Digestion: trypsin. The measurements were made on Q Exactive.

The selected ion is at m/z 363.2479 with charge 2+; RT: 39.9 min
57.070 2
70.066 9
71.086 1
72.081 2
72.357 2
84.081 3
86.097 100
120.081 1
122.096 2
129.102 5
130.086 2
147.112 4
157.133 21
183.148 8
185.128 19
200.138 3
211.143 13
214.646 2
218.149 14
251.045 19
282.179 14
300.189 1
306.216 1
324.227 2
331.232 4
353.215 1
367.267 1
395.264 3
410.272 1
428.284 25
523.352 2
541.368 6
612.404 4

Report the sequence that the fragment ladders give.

With a charge of 2+, the precursor at m/z 363.2479 amounts to 724.481 Da as a neutral molecule.

y ions in order from the C-terminus, measured from water plus a proton (19.018):
y1 147.112: +128.094 = K
y2 218.149: +71.037 = A
y3 331.232: +113.083 = L/I
y4 428.284: +97.052 = P
y5 541.368: +113.084 = L/I
y6 612.404: +71.036 = A
Taking the last y ion from MH+ leaves 113.08 = L/I

b series read N-terminus first; origin at a proton (1.007):
b2 185.128: +184.121 = a gap that may be A + L/I (this step gives no order)
b4 395.264: +210.136 = a gap that may be L/I + P (this step gives no order)
Going from the last b ion to the whole peptide (MH+ minus water): 312.21 = maybe R + R

The matched peptide reads LALPLAK and has a calculated mass of 724.485 Da. Caveat: nothing in these steps tells L from I.

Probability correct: 0.99
Annotation: 86.10 = immonium L/I; 428.28 = y4; 157.13 = a2; 185.13 = b2; 218.15 = y2; 282.18 = ALP internal; 211.14 = LP internal; 70.07 = immonium P; 183.15 = LP-CO internal; 541.37 = y5; 129.10 = y1-H2O; 612.40 = y6; 331.23 = y3; 147.11 = y1; 200.14 = y2-H2O; 84.08 = immonium K-NH3; 395.26 = b4; 130.09 = y1-NH3; 324.23 = LPL internal; 214.65 = y4++; 367.27 = a4; 410.27 = y4-H2O